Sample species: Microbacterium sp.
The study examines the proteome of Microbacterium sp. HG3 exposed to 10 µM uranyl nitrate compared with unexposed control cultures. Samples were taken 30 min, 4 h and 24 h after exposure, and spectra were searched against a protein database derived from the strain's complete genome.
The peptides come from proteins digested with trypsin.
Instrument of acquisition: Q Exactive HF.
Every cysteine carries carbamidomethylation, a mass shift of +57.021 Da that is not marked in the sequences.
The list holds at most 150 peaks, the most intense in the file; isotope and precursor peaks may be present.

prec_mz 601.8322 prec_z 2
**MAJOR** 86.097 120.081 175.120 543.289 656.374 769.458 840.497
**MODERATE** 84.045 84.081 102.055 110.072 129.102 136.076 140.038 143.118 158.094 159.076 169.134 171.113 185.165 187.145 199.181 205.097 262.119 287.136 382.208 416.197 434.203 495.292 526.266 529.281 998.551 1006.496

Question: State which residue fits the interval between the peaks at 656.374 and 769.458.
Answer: Observed difference: 113.084. Matching residue: leucine or isoleucine (L/I). Residue mass: 113.084.

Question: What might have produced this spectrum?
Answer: {"FGGTALIPAAER": "99%"}

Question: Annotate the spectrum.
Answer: imm(E-H2O) 84.045 | imm(L/I) 86.097 | imm(E) 102.055 | imm(F) 120.081 | y1-NH3 158.094 | internal GT 159.076 | y1 175.120 | b2 205.097 | b3 262.119 | y2-NH3 287.136 | b5-H2O 416.197 | b5 434.203 | y5-NH3 526.266 | b6-H2O 529.281 | y5 543.289 | y6 656.374 | y7 769.458 | y8 840.497